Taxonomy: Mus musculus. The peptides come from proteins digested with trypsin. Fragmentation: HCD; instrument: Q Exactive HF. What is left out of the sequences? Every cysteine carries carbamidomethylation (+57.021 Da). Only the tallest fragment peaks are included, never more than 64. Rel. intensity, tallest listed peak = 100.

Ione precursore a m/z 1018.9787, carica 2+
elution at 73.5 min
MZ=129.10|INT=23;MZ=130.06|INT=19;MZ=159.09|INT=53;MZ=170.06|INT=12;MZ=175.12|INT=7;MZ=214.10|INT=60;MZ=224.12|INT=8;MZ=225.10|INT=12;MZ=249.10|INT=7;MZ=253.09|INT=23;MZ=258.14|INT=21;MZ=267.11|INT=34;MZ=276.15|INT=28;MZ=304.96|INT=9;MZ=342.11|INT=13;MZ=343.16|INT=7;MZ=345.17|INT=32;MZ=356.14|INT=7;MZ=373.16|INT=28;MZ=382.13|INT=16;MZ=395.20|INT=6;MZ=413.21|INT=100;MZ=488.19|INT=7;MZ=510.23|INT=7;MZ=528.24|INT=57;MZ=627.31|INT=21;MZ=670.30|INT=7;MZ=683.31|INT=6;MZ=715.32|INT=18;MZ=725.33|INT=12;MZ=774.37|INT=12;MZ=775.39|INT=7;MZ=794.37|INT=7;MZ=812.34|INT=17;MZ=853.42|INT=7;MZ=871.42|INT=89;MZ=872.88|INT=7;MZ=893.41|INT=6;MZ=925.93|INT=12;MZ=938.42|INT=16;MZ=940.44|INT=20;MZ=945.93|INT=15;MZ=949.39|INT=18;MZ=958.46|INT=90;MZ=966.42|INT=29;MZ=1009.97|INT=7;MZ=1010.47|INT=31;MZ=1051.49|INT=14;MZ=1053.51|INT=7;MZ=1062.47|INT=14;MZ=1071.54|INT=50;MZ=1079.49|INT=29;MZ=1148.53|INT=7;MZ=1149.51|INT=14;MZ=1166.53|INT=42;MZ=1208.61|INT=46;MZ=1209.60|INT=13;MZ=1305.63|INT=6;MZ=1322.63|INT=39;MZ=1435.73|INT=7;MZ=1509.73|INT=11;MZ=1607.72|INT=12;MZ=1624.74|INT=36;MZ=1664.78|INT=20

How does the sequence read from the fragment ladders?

The precursor's neutral mass is 2035.943 Da, given m/z 1018.9787 and charge 2+.

Here is the y series, read from the C-terminus and starting from water plus a proton (19.018):
y2 276.15: +257.13 = possibly A + W, or E + K, or R + T (order not shown)
y3 413.21: +137.06 = H
y4 528.24: +115.03 = D
y5 627.31: +99.07 = V
y6 774.37: +147.06 = F
y7 871.42: +97.05 = P
y8 958.46: +87.04 = S
y9 1071.54: +113.08 = L/I
y10 1208.61: +137.07 = H
y12 1435.73: +227.12 = possibly A + R, or L/I + N, or Q + V (order not shown)
From the end of the y ladder to the whole peptide (MH+): 601.22 = an open gap

b ladder, read from the N-terminal end, beginning with a proton (1.007):
b2 373.16: +372.15 = tentatively W + W
b3 488.19: +115.03 = D
b5 715.32: +227.13 = possibly A + R, or L/I + N, or Q + V (order not shown)
b7 966.42: +251.10 = possibly H + N (order not shown)
b8 1079.49: +113.07 = L/I
b9 1166.53: +87.04 = S
b ion 1509.73: +343.20 = an open gap
b ion 1624.74: +115.01 = D
Final b -> MH+ less water: 394.20 = an open gap

Given the precursor mass, the b ion at 488.19 and the y ion at 1435.73 break bonds that are 114.04 apart: N
Given the precursor mass, the b ion at 715.32 and the y ion at 1435.73 break bonds that are 113.09 apart: L/I
Given the precursor mass, the b ion at 715.32 and the y ion at 1208.61 break bonds that are 114.03 apart: N

Reading, N- to C-terminus: <372.15>DNLNHLSPFVDH<257.13> (unresolved stretches are given as masses). Each L may be isoleucine.

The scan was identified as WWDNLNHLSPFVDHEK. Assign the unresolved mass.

- WW: calculated 372.159, observed 372.15
- EK: calculated 257.138, observed 257.13
Whole peptide: calculated 2035.954 Da, measured 2035.943.

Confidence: 0.99
Ions assigned:
129.10  y1-H2O
159.09  imm(W)
225.10  internal DH-CO
249.10  internal HE-H2O
253.09  internal DH
258.14  y2-H2O
267.11  internal HE
276.15  y2
343.16  internal DNL
345.17  a2
373.16  b2
382.13  internal DHE
395.20  y3-H2O
413.21  y3
488.19  b3
510.23  y4-H2O
528.24  y4
627.31  y5
715.32  b5
725.33  internal PFVDHE
774.37  y6
775.39  y13 2+
853.42  y7-H2O
871.42  y7
872.88  b14-NH3 2+
925.93  y15 2+
938.42  a7
940.44  y8-H2O
945.93  b15 2+
949.39  b7-NH3
958.46  y8
966.42  b7
1009.97  parent-H2O 2+
1010.47  parent-NH3 2+
1062.47  b8-NH3
1071.54  y9
1079.49  b8
1148.53  b9-H2O
1149.51  b9-NH3
1166.53  b9
1208.61  y10
1305.63  y11-NH3
1322.63  y11
1435.73  y12
1509.73  b12
1607.72  b13-NH3
1624.74  b13
1664.78  y14